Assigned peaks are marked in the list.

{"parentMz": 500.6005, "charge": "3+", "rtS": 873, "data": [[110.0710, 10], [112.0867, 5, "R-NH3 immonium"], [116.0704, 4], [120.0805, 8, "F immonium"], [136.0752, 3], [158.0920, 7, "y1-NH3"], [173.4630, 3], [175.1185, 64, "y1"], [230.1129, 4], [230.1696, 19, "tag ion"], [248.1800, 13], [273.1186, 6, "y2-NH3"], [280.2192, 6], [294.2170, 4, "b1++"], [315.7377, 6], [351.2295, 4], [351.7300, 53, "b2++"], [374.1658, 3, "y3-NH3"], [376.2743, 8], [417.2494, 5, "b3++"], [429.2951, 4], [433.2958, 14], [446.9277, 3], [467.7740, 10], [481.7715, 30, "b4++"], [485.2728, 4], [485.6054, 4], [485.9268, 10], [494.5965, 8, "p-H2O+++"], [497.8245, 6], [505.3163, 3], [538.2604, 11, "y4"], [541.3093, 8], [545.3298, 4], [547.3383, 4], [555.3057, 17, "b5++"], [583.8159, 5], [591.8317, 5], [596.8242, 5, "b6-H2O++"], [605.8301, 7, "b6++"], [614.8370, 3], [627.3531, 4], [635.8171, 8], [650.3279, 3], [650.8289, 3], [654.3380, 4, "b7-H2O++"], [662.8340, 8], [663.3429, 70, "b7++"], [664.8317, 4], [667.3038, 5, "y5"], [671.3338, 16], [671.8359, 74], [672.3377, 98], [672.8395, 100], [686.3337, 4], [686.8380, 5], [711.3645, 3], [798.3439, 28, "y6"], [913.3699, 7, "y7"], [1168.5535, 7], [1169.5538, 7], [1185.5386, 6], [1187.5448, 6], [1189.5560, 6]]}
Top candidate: (tmt)-K(tmt)DMEFTDR (prob. 0.99)
Modified residues: a TMT 6/10/11-plex tag on the N-terminus and a TMT 6/10/11-plex tag on K1; Calculated monoisotopic mass: 1498.7856 Da; Matched intensity: 42%; Bonds covered: 7 of 7; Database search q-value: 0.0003; Protein's organism: Chaetomium thermophilum

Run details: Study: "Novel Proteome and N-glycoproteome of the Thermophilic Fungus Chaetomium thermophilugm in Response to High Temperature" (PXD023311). This one is from Thermochaetoides thermophila. The sample: strain: CGMCC 3.17990; material: mycelium; medium: CCM medium; time: 3 days growth; temperature: 30, 50 and 55 °C mixed in one TMT set; fraction: 12. Peptides were produced with trypsin as the protease. Data were collected with HCD fragmentation on Q Exactive Plus.